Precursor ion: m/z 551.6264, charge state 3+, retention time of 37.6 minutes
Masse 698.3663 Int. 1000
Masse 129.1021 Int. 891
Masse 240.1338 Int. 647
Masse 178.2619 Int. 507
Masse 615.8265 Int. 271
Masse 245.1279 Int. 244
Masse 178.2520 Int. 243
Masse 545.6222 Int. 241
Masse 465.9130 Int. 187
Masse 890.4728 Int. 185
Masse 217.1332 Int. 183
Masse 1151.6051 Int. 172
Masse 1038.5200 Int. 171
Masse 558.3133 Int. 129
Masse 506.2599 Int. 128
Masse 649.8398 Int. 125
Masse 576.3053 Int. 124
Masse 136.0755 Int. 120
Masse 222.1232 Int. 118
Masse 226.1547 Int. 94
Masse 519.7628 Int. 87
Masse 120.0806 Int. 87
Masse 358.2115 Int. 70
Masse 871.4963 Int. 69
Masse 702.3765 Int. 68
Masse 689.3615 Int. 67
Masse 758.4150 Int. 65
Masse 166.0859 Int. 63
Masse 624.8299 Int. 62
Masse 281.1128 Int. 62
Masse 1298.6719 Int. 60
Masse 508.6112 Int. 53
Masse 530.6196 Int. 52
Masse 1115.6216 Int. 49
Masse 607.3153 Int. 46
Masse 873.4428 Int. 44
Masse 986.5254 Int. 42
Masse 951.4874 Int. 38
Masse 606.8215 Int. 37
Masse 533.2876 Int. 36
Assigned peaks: {"y1 +F": 166.0859, "y2 +D": 281.1128, "y4 +PK": 506.2599, "y8": 951.4874, "y9 +S": 1038.5200, "y9^2": 519.7628, "y10 +I": 1151.6051, "y10^2": 576.3053, "y11 +F": 1298.6719, "y11^2": 649.8398, "y12^2 +P": 698.3663, "y12^3": 465.9130, "y13^3 +K": 508.6112, "b6": 702.3765, "y12-18^2": 689.3615, "b2-18": 240.1338, "p-18^3": 545.6222, "PF-28 internal": 217.1332, "KP internal": 226.1547, "PF internal": 245.1279, "PFI internal": 358.2115, "immonium F": 120.0806}
Top candidate: EKPFISSRTTPKDF (confident, 99%)
PTMs: none
Formula: C75H117N19O23
Calculated mass: 1651.8570 Da
Precursor mass error: +0.2 ppm
Explained intensity: 57%
Backbone bonds with an ion: 9 of 13
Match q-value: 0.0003
Protein: Kallistatin (SERPINA4, P29622)
Residues: 220-233
Precursor neutral mass: 1651.857 Da

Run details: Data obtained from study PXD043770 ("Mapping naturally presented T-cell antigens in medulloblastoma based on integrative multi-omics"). The sample analysed here came from Homo sapiens. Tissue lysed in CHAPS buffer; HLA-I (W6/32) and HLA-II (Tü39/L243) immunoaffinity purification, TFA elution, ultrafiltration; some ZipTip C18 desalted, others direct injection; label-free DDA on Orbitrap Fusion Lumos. Experimental condition: material: brain tumor tissue; clinical group: medulloblastoma; extract: HLA class II immunoprecipitation (Tü39 and L243). Which protease was used? None; the peptides were measured undigested. Instrument: Orbitrap Fusion Lumos (fragmentation by HCD).